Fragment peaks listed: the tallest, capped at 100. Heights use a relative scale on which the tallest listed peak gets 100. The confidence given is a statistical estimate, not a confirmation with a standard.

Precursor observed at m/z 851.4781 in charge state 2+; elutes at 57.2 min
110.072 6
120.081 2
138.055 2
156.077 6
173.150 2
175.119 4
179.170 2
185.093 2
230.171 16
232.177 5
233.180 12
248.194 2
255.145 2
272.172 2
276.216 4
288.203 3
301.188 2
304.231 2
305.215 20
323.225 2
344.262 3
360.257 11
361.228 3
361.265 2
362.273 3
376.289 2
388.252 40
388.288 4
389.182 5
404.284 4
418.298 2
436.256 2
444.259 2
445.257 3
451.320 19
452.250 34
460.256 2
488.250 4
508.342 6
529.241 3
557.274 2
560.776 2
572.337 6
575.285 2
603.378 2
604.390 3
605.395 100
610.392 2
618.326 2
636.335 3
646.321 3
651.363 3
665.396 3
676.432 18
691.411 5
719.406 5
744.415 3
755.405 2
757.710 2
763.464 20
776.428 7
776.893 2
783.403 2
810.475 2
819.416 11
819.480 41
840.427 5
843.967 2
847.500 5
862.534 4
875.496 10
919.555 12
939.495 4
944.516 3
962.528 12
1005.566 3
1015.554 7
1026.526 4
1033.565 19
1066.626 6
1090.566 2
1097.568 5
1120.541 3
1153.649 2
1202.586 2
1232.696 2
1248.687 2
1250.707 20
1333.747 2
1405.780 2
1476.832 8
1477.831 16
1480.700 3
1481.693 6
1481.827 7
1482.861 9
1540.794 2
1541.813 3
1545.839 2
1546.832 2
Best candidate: [+304.2071]-M[+15.9949]PSFGVSAPGK[+304.2071]
Match confidence: 99%
Alternatives: -
Modifications: a TMTpro tag on the N-terminus, oxidation on M1 and a TMTpro tag on K11 | Molecular formula: C64[13C]14H126N14[15N]4O21S | Theoretical neutral mass: 1700.9417 Da | Precursor mass error: -0.0 ppm | Intensity explained: 57% | Backbone bonds with an ion: 10 of 10 | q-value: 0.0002 | Protein: Protein AHNAK2 (AHNAK2, Q8IVF2) | Organism: Homo sapiens | Order taken from the database: none
What each peak is:
120.081  immonium F
305.215  intact tag
389.182  PSFG internal
451.320  y1
452.250  b1
488.250  PSFGV internal
508.342  y2
572.337  b3-CH4SO
575.285  PSFGVS internal
605.395  y3
618.326  b3-H2O
636.335  b3
676.432  y4
719.406  b4-CH4SO
755.405  a4
763.464  y5
776.428  b5-CH4SO
783.403  b4
819.480  precursor-CH4SO 2+
840.427  b5
862.534  y6
875.496  b6-CH4SO
919.555  y7
939.495  b6
962.528  b7-CH4SO
1026.526  b7
1033.565  b8-CH4SO
1066.626  y8
1097.568  b8
1153.649  y9
1232.696  y10-H2O
1250.707  y10

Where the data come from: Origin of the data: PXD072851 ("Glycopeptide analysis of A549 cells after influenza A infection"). Digestion enzyme: trypsin. The fragmentation method was HCD.